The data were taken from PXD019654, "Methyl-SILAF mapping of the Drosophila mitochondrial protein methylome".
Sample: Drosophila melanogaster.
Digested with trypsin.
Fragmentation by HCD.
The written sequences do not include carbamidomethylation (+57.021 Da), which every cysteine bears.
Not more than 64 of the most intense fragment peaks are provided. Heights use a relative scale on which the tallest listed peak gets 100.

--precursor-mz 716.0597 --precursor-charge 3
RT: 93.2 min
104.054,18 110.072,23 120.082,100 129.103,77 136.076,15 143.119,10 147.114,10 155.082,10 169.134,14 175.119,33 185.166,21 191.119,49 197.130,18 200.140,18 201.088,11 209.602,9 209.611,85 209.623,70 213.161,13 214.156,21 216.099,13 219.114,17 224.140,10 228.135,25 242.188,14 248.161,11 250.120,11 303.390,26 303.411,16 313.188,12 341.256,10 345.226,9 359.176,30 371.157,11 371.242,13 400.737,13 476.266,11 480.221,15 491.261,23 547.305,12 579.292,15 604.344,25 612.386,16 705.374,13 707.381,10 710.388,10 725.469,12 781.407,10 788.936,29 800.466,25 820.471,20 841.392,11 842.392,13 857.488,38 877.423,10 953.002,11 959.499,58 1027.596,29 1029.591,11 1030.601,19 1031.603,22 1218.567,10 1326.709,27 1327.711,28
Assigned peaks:
y1 175.119
y13²⁺ 788.936
Imm-H 110.072
a2 214.156
y5 612.386
y3 371.242
b3 313.188
y6 725.469
y16²⁺ 953.002
b2-H2O 224.140
prec-NH3³⁺ 710.388
Peptide: QLAEQPSKLECHLQIPVR
Match confidence: 90%
Elemental formula: C93H156N28O28S
Calculated monoisotopic mass: 2145.1365 Da
Cleavages seen: 7 of 17
Organism: Drosophila melanogaster
Precursor neutral mass: 2145.157 Da